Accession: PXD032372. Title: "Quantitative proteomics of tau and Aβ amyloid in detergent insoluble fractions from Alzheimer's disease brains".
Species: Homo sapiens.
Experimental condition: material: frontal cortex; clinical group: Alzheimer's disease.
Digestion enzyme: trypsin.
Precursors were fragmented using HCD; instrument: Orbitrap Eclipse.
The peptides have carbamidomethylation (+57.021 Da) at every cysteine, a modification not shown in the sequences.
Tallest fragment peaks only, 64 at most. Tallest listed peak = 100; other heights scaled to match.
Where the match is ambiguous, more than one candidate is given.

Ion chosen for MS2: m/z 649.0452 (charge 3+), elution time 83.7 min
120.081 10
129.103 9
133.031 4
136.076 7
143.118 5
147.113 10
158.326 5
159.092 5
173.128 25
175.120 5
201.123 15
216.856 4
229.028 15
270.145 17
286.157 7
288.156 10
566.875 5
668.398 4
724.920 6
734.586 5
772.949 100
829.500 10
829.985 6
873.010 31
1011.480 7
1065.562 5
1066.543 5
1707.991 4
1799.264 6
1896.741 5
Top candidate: SLSLPILRPAGTGPPALER (prob. 0.90)
Modifications: none; Monoisotopic mass: 1944.1156 Da; Error: -1.0 ppm; Explained intensity: 62%; Protein match: Pleckstrin homology domain-containing family G member 5 (PLEKHG5, O94827); Location: 166-184; Observed mass: 1944.114 Da; Order taken from the database: S1-L2, P5-R8, P9-E18
What each peak is: 772.949 -> y15^2+, 873.010 -> y17^2+, 173.128 -> a2, 270.145 -> b3-H2O, 201.123 -> b2, 288.156 -> b3, 829.500 -> y16^2+, 1065.562 -> y11, 175.120 -> y1